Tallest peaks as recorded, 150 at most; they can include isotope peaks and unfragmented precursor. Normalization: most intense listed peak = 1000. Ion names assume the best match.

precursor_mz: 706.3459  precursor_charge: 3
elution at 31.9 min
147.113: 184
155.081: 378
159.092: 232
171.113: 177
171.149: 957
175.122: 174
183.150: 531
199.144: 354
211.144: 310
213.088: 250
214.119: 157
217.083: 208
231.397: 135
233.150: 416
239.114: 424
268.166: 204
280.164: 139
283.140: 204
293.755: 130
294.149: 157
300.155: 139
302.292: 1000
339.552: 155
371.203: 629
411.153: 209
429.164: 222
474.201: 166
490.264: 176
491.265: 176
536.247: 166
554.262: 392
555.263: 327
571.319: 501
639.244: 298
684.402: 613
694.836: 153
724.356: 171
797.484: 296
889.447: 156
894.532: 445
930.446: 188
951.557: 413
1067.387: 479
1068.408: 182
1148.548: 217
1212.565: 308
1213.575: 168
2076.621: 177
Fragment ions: y1 (147.113), y3 (371.203), y5 (571.319), y6 (684.402), y7 (797.484), y8 (894.532), y9 (951.557), b6 (639.244), b10 (1067.387), internal GPL (268.166), internal DPDT (429.164)
Candidate peptides:
#1 VGYGM(ox)DPDTDVGPLITVHSK, probability 0.90
Modified residues: oxidation on M5
Formula: C92H145N23O32S
Precursor error: +0.6 ppm
Explained intensity: 30%
Bond coverage: 9 of 19
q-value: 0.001
Neutral mass: 2116.016 Da

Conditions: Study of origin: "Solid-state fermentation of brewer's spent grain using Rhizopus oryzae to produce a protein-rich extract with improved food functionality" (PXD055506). The study covers Hordeum vulgare and Rhizopus arrhizus. The sample: treatment: solid-state fermentation with Rhizopus oryzae; material: brewer's spent grain. Protein cleavage by trypsin. Instrument: Q Exactive HF (fragmentation by HCD).